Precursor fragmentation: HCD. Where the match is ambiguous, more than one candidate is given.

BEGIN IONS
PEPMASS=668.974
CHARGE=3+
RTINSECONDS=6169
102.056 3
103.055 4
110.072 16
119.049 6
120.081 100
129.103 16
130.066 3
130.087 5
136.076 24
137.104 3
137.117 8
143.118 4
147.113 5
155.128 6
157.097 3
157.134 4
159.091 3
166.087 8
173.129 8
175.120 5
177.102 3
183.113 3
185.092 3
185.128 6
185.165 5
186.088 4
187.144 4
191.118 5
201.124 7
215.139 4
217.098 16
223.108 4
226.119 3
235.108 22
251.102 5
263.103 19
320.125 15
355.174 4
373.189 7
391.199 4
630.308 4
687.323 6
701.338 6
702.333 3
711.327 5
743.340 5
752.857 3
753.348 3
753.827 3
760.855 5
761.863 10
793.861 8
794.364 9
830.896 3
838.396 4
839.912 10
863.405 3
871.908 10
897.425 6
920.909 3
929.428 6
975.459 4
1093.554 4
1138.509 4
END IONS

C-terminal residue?
Residue: phenylalanine (F).

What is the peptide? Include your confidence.
1. FDGVTSM(+15.99)LYHHHGVGQGF, very high

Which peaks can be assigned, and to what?
y_1 = 166.087, y_2 = 223.108, y_7 = 701.338, y_8 = 838.396, y_9 = 975.459, y_10 = 1138.509, y_13²⁺ = 743.340, y_14²⁺ = 793.861, y_16²⁺ = 871.908, y_17²⁺ = 929.428, b_2 = 263.103, b_3 = 320.125, y_14-CH4SO²⁺ = 761.863, y_16-CH4SO²⁺ = 839.912, y_17-CH4SO²⁺ = 897.425, y_17-NH3²⁺ = 920.909, a_2 = 235.108, GV-CO internal = 129.103, GV internal = 157.097, VT-CO internal = 173.129, VT-H2O internal = 183.113, GQ internal = 186.088, VT internal = 201.124, H immonium = 110.072, F immonium = 120.081, Y immonium = 136.076, y_14²⁺ 13C = 794.364

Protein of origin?
1,4-alpha-glucan-branching enzyme (GBE1, Q04446), residues 356 to 373.

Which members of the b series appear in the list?
b2 and b3.

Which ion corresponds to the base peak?
m/z 120.081 represents F immonium, namely the immonium ion of phenylalanine.